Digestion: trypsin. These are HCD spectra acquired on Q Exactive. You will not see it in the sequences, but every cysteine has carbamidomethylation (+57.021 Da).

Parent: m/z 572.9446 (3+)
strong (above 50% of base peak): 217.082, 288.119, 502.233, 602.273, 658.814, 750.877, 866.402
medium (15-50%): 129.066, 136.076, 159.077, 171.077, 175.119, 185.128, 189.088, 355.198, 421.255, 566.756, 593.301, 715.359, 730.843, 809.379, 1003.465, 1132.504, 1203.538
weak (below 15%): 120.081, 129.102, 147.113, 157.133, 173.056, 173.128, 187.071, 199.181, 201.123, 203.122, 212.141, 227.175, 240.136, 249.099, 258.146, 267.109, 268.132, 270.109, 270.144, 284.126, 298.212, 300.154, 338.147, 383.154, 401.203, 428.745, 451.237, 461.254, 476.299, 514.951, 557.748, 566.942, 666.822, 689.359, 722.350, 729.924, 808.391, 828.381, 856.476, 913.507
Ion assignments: y1 (175.119); y3 (421.255); y5 (593.301); y6 (722.350); y7 (809.379); y8 (866.402); y9 (1003.465); y9^2 (502.233); y10 (1132.504); y10^2 (566.756); y11 (1203.538); y11^2 (602.273); y12^2 (658.814); y13^2 (715.359); y14^2 (750.877); y15^2 (808.391); b2 (217.082); b3 (288.119); b4 (401.203); y10-H2O^2 (557.748); b3-H2O (270.109); a2 (189.088); precursor-H2O^3 (566.942); internal-AL-CO (157.133); internal-DA-CO (159.077); internal-GD (173.056); internal-AL (185.128); internal-DA (187.071); internal-LI-CO (199.181); internal-LI (227.175); internal-EH-H2O (249.099); internal-EH (267.109); internal-ALI (298.212); internal-DAL (300.154); internal-AEH (338.147); imm F (120.081)
Peptide matches:
  TDALIAEHGSEGDFVR (firm, 99%)
Modified residues: none | Formula: C73H113N21O27 | Monoisotopic mass: 1715.8115 Da | Explained intensity: 78% | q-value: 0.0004 | Residues the ladder does not order: G12-D13, F14-V15